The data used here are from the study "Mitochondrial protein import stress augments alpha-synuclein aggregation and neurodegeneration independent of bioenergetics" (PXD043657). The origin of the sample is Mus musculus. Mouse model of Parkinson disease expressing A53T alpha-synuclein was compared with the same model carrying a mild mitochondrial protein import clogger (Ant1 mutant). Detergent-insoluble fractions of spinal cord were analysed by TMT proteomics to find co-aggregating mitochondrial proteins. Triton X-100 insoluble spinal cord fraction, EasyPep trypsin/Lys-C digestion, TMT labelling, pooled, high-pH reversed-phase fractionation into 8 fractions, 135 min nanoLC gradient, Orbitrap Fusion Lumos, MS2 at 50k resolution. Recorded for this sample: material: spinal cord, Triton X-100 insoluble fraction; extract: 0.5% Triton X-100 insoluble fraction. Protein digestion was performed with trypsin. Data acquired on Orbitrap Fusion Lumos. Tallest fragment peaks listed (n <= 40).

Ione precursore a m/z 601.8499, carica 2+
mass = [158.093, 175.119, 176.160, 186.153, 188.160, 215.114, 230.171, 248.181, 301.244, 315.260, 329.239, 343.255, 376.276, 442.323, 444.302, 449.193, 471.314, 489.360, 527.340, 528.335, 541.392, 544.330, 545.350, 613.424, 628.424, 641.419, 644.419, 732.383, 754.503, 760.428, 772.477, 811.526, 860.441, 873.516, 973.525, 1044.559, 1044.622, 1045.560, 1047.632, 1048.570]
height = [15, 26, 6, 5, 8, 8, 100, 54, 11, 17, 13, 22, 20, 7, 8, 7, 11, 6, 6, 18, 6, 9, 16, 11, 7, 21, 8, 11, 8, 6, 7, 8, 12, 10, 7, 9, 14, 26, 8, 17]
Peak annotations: y1-NH3 at 158.093 | y1 at 175.119 | y2-NH3 at 215.114 | tag ion at 230.171 | a1 at 315.260 | b1 at 343.255 | y4 at 449.193 | b2 at 471.314 | b3 at 528.335 | a4 at 613.424 | b4 at 641.419 | y7 at 732.383 | b5 at 754.503 | b6 at 811.526 | y8 at 860.441
Matches:
1. [+229.1629]-LQGLLGC[+57.0215]GR	secure
PTMs: a TMT 6/10/11-plex tag on the N-terminus and carbamidomethylation on C7
Formula: C48[13C]4H92N15[15N]O14S
Theoretical neutral mass: 1201.6804 Da
Mass error: +4.0 ppm
Explained intensity: 50%
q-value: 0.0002
Order not fixed by the main ion series: C7-G8